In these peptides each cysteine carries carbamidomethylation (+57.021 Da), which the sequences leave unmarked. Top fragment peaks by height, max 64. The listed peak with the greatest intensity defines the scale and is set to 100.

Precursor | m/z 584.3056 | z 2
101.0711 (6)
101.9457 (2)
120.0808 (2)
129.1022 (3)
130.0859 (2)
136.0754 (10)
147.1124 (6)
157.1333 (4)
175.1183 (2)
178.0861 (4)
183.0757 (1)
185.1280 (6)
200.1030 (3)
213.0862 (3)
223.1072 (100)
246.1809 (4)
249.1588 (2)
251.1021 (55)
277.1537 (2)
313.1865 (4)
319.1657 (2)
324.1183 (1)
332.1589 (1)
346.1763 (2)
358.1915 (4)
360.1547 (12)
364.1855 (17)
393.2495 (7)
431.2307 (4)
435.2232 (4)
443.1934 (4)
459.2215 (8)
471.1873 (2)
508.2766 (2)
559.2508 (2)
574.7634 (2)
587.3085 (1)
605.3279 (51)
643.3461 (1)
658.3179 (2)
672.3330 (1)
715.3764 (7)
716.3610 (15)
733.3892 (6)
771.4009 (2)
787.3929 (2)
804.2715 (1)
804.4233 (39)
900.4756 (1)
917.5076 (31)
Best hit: SYLAQPDFVK
Chance of being right: 99%
Elemental formula: C55H82N12O16
Calculated mass: 1166.5972 Da
Precursor mass error: -0.5 ppm
Intensity explained: 92%
Bond coverage: 8 of 9
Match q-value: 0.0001
Neutral mass: 1166.597 Da
Annotated peaks: y1 147.1124; y2 246.1809; y3 393.2495; y4 508.2766; y5 605.3279; y6 733.3892; y7 804.4233; y8 917.5076; b2 251.1021; b3 364.1855; b4 435.2232; y1-H2O 129.1022; y1-NH3 130.0859; y6-H2O 715.3764; y6-NH3 716.3610; y6-H2O^2 358.1915; y7-NH3 787.3929; y8-NH3 900.4756; b3-H2O 346.1763; a2 223.1072; int(LA-CO) 157.1333; int(LA) 185.1280; int(AQ) 200.1030; int(PD) 213.0862; int(YL-CO) 249.1588; int(YL) 277.1537; int(LAQ) 313.1865; int(PDF) 360.1547; int(PDFV) 459.2215; imm. Q 101.0711; imm. F 120.0808; imm. Y 136.0754

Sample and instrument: The sample is from Marchantia polymorpha. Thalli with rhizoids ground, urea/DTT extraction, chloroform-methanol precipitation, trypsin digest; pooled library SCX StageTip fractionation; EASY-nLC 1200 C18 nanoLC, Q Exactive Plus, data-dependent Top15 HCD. Experimental condition: run type: fraction series; material: thallus with rhizoids; pooled conditions: Tak-1, Tak-2, Mpfer-1, Mpmri-1; extract: strong cation exchange fractionation; fraction: SCX fraction 7. Protein digestion was performed with trypsin. Instrument: Q Exactive Plus (fragmentation by HCD).